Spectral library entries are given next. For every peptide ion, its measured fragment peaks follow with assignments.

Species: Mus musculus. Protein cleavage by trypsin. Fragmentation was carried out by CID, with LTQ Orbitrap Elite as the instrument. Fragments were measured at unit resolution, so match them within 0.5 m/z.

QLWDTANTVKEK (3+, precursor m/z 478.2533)
214.27	4.8
315.17	3.2
332.28	5.0
340.12	4.0
343.13	6.6
349.18	23.5 (b6-18^2)
359.78	10.2 (y6^2)
378.10	3.2
386.42	4.5
391.10	5.2
392.32	17.1
395.25	10.4 (y7^2)
398.03	28.9 (y10^3)
404.27	5.6 (y3)
411.26	6.6
433.45	3.8
436.99	4.8
445.79	31.8 (y8^2)
446.41	5.9
447.26	4.3
448.31	4.6
450.22	6.3
451.31	3.4
454.03	3.5
455.94	4.4
456.77	7.1
457.64	17.0
460.28	41.5
461.28	13.4
462.23	3.5
463.28	9.9
464.52	4.9
465.60	8.9 (b8^2)
466.56	100.0
467.86	5.7
469.29	32.9
470.60	3.9
472.29	6.7
503.44	37.7 (y4 or y9^2)
509.75	3.4
525.27	8.7 (b4-18)
526.23	3.5
537.99	45.6
552.08	41.7
556.94	3.9
560.30	4.5
561.68	3.8
565.33	3.7
566.45	5.0
569.59	3.2
580.39	4.6
587.41	3.9
588.30	4.4
596.53	51.0 (y10^2)
597.71	9.5
604.48	4.8 (y5)
626.15	9.0 (b5-18)
627.27	3.4
635.05	12.1 (b11-18^2)
644.13	9.0
679.26	4.3
697.37	5.0
708.60	36.4
718.45	6.2 (y6)
Match confidence: 0.99